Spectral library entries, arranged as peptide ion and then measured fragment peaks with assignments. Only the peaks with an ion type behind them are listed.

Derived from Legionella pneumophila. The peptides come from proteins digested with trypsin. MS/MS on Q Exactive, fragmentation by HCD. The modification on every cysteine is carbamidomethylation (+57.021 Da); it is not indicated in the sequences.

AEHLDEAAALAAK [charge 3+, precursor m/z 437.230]
102.055/21 immonium E
110.072/29 immonium H
115.087/28 internal AA-CO
129.102/48 y(1)-H2O
130.086/25 y(1)-NH3
143.082/24 internal AA
147.113/52 y(1)
157.133/36 internal AL-CO
173.092/3 a(2)
185.128/41 internal AL
200.139/13 y(2)-H2O
201.087/5 b(2)
214.119/7 internal AAA
218.150/62 y(2)
226.118/6 b(4)++
249.098/3 internal EH-H2O
251.150/11 internal HL
256.165/43 internal AAL
267.108/9 internal EH
289.187/86 y(3)
320.135/8 b(3)-H2O
327.202/25 internal AAAL
338.145/37 b(3)
348.153/8 b(6)++
366.177/14 internal HLD
383.671/6 b(7)++
402.271/77 y(4)
423.235/8 a(4)
451.230/18 b(4)
473.308/100 y(5)
495.219/13 internal EHLD
544.345/80 y(6)
548.246/12 b(5)-H2O
566.256/48 b(5)
615.382/15 y(7)
667.304/10 a(6)
677.288/12 b(6)-H2O
695.299/66 b(6)
738.341/9 a(7)
748.326/14 b(7)-H2O
766.336/69 b(7)
837.374/26 b(8)
908.410/6 b(9)
Est. probability: 99%

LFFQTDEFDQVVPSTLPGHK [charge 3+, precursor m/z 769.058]
101.071/7 immonium Q
110.072/5 immonium H
120.081/39 immonium F
129.102/3 y(1)-H2O
147.113/2 y(1)
157.097/3 internal PS-CO
169.134/3 internal VP-CO
185.092/4 internal PS
197.129/3 internal VP
215.139/2 internal TL
217.082/2 internal TD
228.134/3 internal QV
233.165/23 a(2)
244.093/7 internal DQ
261.160/17 b(2)
263.102/5 internal FD
266.161/2 y(2)-H2O
268.129/3 internal PST-H2O
268.165/2 internal LPG
276.134/7 internal FQ
284.171/3 y(2)
286.140/3 internal PST
292.140/4 internal PGH
343.161/2 internal DQV
346.125/2 internal TDE
391.161/5 internal FDQ
408.228/4 b(3)
409.729/2 y(8)-H2O++
418.735/20 y(8)++
423.202/2 internal FFQ
438.246/46 y(4)
468.268/4 y(9)++
492.210/2 internal FQTD
536.287/5 b(4)
551.330/4 y(5)
637.334/4 b(5)
652.378/6 y(6)
739.410/10 y(7)
752.363/2 b(6)
818.452/7 y(8)-H2O
836.463/100 y(8)
863.392/2 b(7)-H2O
881.405/6 b(7)
935.531/15 y(9)
1028.472/4 b(8)
1034.598/4 y(10)
1143.500/5 b(9)
1253.546/2 b(10)-H2O
1271.559/8 b(10)
1370.625/2 b(11)
Est. probability: 99%

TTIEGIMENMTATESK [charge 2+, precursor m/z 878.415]
129.102/22 y(1)-H2O
130.086/19 y(1)-NH3
143.118/12 internal GI-CO
147.113/17 y(1)
171.113/9 internal GI
175.108/23 a(2)
185.092/39 b(2)-H2O
187.071/9 internal EG
187.144/15 internal TI-CO
197.129/11 internal TI-H2O
203.103/50 b(2)
215.139/33 internal TI
231.097/8 internal TE
234.145/30 y(2)
243.134/37 internal IE
244.093/9 internal EN
298.176/75 b(3)-H2O
300.155/36 internal IEG
316.187/12 b(3)
345.177/10 y(3)-H2O
363.187/11 y(3)
401.203/8 internal TIEG
413.239/9 internal IEGI
445.229/11 b(4)
464.235/28 y(4)
484.240/28 b(5)-H2O
502.250/14 b(5)
535.272/29 y(5)
597.324/14 b(6)-H2O
636.321/31 y(6)
767.360/18 y(7)
881.404/31 y(8)
1010.446/50 y(9)
1123.476/7 y(10)-H2O
1141.486/100 y(10)
1254.571/14 y(11)
1311.592/52 y(12)
1440.636/27 y(13)
Est. probability: 99%